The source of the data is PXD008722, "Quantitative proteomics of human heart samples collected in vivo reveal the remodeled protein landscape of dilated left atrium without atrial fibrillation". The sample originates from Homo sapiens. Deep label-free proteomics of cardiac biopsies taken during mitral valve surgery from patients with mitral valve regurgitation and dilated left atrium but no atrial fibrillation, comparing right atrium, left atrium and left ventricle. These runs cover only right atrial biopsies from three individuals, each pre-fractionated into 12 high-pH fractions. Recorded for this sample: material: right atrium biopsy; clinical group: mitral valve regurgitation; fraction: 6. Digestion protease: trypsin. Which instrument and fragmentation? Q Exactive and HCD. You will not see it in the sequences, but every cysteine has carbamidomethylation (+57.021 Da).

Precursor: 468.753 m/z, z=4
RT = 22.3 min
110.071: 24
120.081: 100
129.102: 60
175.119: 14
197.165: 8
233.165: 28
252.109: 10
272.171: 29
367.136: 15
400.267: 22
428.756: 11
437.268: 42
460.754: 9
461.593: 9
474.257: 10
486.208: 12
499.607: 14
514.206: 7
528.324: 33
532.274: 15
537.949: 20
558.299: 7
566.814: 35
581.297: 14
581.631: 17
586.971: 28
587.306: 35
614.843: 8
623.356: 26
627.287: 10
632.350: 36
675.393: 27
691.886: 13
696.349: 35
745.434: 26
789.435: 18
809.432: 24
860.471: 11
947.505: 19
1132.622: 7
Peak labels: 175.119 y1+ +R; 272.171 y2+ +P; 400.267 y3+ +K; 528.324 y4+ +Q; 675.393 y5+ +F; 789.435 y6+ +N; 860.471 y7+ +A; 947.505 y8+ +S; 474.257 y8++; 1132.622 y10+ +GK; 566.814 y10++; 623.356 y11++ +L; 691.886 y12++ +H; 461.593 y12+++; 499.607 y13+++ +N; 537.949 y14+++ +D; 586.971 y15+++ +F; 627.287 b5+; 558.299 y10-NH3++; 614.843 y11-NH3++; 233.165 a2+; 252.109 internal NH; 367.136 internal DNH; 514.206 internal FDNH; 110.071 immonium H; 120.081 immonium F; 587.306 y15+++ isotope
Hits:
1. LFDNHLGKSANFQKPR (99%)
Modified residues: none; Theoretical neutral mass: 1870.9802 Da; Protein match: Myosin-7 (MYH7, P12883); Protein positions: 552-567; Protein's organism: Homo sapiens; Measured neutral mass: 1870.983 Da